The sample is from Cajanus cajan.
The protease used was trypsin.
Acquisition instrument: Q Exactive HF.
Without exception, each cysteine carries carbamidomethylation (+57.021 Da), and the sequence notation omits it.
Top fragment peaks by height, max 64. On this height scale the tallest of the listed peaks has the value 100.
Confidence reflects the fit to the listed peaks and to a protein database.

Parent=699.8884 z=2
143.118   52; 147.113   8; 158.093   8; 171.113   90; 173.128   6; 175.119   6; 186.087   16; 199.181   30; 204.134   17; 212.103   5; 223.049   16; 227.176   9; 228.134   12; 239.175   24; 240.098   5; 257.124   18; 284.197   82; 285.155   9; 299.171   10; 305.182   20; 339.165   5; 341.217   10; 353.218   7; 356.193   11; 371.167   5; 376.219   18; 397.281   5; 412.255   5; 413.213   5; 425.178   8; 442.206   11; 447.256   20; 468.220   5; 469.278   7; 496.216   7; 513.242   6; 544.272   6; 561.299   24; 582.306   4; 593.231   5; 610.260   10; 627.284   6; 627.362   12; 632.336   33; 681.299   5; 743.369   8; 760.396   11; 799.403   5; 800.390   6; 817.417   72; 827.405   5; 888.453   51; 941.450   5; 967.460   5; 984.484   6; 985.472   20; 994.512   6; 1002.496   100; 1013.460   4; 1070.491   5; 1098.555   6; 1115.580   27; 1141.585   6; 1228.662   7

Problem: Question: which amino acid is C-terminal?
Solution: It is lysine (K).

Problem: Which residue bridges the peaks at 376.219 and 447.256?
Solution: The spacing of 71.037 matches alanine (A), whose residue mass is 71.037.

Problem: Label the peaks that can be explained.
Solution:
y1 +K: 147.113
y2 +G: 204.134
y3 +T: 305.182
y4 +A: 376.219
y5 +A: 447.256
y6 +N: 561.299
y7 +A: 632.336
y8 +Q: 760.396
y9 +G: 817.417
y10 +A: 888.453
y11 +N: 1002.496
y12 +I: 1115.580
y13 +L: 1228.662
b2 +AV: 171.113
b3 +L: 284.197
b4 +I: 397.281
y6-NH3: 544.272
y8-NH3: 743.369
y9-H2O: 799.403
y9-NH3: 800.390
y11-H2O: 984.484
y11-NH3: 985.472
y12-NH3: 1098.555
a2: 143.118
internal NA-CO: 158.093
internal NA: 186.087
internal LI-CO: 199.181
internal LI: 227.176
internal IN: 228.134
internal AGQ: 257.124
internal INA: 299.171
internal LIN: 341.217
internal INAG: 356.193
internal NAGQ: 371.167
internal LINA: 412.255

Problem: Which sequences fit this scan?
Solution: AVLINAGQANAATGK, 0.99

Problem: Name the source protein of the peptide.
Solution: Arginine biosynthesis bifunctional protein ArgJ, chloroplastic (KK1_006779, A0A151U4A6), residues 106 to 120.

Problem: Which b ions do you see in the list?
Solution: b2, b3 and b4.